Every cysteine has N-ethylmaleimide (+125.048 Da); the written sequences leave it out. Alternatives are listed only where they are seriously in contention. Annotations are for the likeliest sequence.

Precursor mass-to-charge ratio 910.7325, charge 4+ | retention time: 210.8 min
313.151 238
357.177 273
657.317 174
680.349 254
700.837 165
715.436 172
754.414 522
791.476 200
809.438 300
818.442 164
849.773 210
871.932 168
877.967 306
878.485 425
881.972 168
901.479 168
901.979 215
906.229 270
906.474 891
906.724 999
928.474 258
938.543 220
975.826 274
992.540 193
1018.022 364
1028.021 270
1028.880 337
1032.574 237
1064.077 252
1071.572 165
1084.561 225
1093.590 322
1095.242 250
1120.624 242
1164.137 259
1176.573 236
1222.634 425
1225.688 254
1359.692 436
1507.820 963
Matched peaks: 357.177: b3, 657.317: b11^2, 680.349: y12^2, 700.837: b12^2, 715.436: y7, 849.773: b22^3, 871.932: b15^2, 881.972: y31^4, 906.229: prec-18^4, 906.474: prec-17^4, 906.724: prec-17^4 iso1, 928.474: b16^2, 975.826: b25^3, 992.540: y9, 1028.021: b18^2, 1028.880: y27^3, 1064.077: y19^2, 1071.572: y28^3, 1084.561: b19^2, 1093.590: y10, 1095.242: y29^3, 1120.624: y20^2, 1164.137: y21^2, 1176.573: b10, 1222.634: y11, 1359.692: y12
Leading candidate: DQLAQHLNQQHSITQIAQILHETYNPLSSIAK
Chance of being right: 90%
Formula: C159H255N47O51 | Theoretical neutral mass: 3638.8805 Da | Share of listed intensity explained: 63% | From protein: Mediator of RNA polymerase II transcription subunit 14 (MED14, Q9W0P8) | Protein positions: 884-915 | Measured neutral mass: 3638.901 Da | Order not fixed by the main ion series: Q2-L3, H6-Q10, T14-Q15, A17-Q18, Y24-N25, P26-K32

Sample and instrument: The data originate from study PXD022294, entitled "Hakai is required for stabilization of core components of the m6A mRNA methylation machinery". Sample: Drosophila melanogaster. Conditions of this sample: strain: S2R+; material: cells; genotype: control knockdown (lacZ dsRNA). Proteins were proteolysed with trypsin. Run on Q Exactive Plus, fragmented with HCD.